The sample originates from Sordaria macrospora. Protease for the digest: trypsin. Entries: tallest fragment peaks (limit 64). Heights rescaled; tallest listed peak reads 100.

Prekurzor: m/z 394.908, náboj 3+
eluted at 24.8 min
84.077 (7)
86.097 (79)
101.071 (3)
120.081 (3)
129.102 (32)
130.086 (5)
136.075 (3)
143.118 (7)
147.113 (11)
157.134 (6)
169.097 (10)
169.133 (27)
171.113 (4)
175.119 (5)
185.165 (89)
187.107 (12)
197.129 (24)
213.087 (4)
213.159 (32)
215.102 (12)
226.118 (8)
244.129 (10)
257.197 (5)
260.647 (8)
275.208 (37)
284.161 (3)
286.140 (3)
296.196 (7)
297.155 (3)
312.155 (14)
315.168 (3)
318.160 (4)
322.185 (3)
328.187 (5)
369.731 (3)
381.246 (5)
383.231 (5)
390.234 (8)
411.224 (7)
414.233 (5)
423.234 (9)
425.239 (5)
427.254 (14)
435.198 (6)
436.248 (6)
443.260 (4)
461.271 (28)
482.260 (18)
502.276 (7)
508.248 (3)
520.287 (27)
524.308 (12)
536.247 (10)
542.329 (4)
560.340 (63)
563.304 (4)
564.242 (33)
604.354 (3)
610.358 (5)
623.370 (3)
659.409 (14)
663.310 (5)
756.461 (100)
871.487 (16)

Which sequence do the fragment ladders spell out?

The precursor, m/z 394.908 with charge state 3+, has neutral mass 1181.702 Da.

From a start of water plus a proton (19.018), the y ions read from the C-terminal end:
y1 147.113: +128.095 = K
y2 275.208: +128.095 = K
y3 390.234: +115.026 = D
y4 461.271: +71.037 = A
y5 560.340: +99.069 = V
y6 659.409: +99.069 = V
y7 756.461: +97.052 = P
y8 871.487: +115.026 = D
What remains between the final y ion and the whole peptide (MH+)? 311.22 = an unresolved gap

b ions in order from the N-terminus, measured from a proton (1.007):
b2 213.159: +212.152 = maybe L/I + V; order not shown
b4 427.254: +214.095 = maybe D + V; order not shown
b5 524.308: +97.054 = P
b6 623.370: +99.062 = V

From b 213.159, y 871.487 and the neutral mass: 99.07 = V

Sequence with mass gaps: [gap 212.152]VDPVVADKK.

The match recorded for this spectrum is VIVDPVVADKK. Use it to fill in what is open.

212.152 Da is VI, whose residues add up to 212.152.
Total: 1181.702 Da calculated, 1181.702 Da from the precursor.

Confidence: 0.99
Assigned peaks: y1 = 147.113, y2 = 275.208, y3 = 390.234, y4 = 461.271, y5 = 560.340, y6 = 659.409, y7 = 756.461, y8 = 871.487, y8(2+) = 436.248, y10(2+) = 542.329, b2 = 213.159, b4 = 427.254, b5 = 524.308, b6 = 623.370, y1-H2O = 129.102, y1-NH3 = 130.086, y2-H2O = 257.197, y3-NH3(2+) = 187.107, y4-H2O = 443.260, y7-H2O(2+) = 369.731, a2 = 185.165, internal VA-CO = 143.118, internal PV-CO = 169.133, internal VA = 171.113, internal PV = 197.129, internal DP = 213.087, internal VD = 215.102, internal DK = 244.129, internal VAD = 286.140, internal PVV = 296.196, internal VDP = 312.155, internal ADK = 315.168, internal IVD = 328.187, internal VDPV = 411.224, internal VADK = 414.233, internal IVDP = 425.239, internal PVVAD = 482.260, internal PVVADK = 610.358, imm L/I = 86.097
Likely co-fragmented peptide: YRDEVPTFR, 3+, precursor 394.87. Ions: y1 = 175.119, y2 = 322.185, y3 = 423.234, b3 = 435.198, y4 = 520.287, b4 = 564.242, b5 = 663.310